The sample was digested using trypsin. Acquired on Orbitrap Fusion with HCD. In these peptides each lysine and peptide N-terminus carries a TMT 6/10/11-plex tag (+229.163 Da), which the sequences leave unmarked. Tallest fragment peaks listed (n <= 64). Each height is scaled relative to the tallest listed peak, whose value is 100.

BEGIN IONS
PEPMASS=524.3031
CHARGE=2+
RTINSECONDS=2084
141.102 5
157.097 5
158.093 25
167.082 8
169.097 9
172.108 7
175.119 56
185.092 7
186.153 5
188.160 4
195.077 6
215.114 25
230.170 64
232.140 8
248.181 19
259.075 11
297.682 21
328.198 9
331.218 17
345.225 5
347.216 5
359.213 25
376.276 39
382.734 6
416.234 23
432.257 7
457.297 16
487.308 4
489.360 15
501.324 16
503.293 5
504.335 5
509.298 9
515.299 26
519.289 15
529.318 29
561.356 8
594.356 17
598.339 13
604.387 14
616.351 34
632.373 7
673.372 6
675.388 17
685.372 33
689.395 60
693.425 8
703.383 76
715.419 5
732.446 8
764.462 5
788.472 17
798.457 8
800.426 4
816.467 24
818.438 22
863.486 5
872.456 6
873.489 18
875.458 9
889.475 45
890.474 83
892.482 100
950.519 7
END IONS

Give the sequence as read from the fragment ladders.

Precursor neutral mass is 1046.592 Da (m/z 524.3031, charge state 2+).

From a start of water plus a proton (19.018), the y ions read from the C-terminal end:
y1 175.119: +156.101 = R
y2 232.140: +57.021 = G
y3 345.225: +113.085 = L/I
y4 432.257: +87.032 = S
y5 519.289: +87.032 = S
y6 632.373: +113.084 = L/I
y7 689.395: +57.022 = G
What is left from the last y ion to MH+: 358.20 = E with the terminal +229.16

The b-ion series, read from the N-terminus, with a start of 1.007 (one proton):
b1 359.213: +358.206 = E with the terminal +229.16
b2 416.234: +57.021 = G
b3 529.318: +113.084 = L/I
b4 616.351: +87.033 = S
b5 703.383: +87.032 = S
b6 816.467: +113.084 = L/I
b7 873.489: +57.022 = G
Whole peptide (MH+, less water) minus the last b ion: 156.10 = R

With a calculated mass of 1046.592 Da, EGISSLGR is the matched peptide. The mass differences alone cannot distinguish L from I.

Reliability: 99%
Ions assigned: b5 = 703.383, cleaved tag = 230.170, y7 = 689.395, y1 = 175.119, b4 = 616.351, b5-H2O = 685.372, b3 = 529.318, prec-H2O++ = 515.299, y1-NH3 = 158.093, y2-NH3 = 215.114, b1 = 359.213, b6 = 816.467, b2 = 416.234, b7 = 873.489, a6 = 788.472, a5 = 675.388, a1 = 331.218, a3 = 501.324, y5 = 519.289, b4-H2O = 598.339, y3-NH3 = 328.198, b6-H2O = 798.457, y2 = 232.140, y4 = 432.257, y6 = 632.373, y3 = 345.225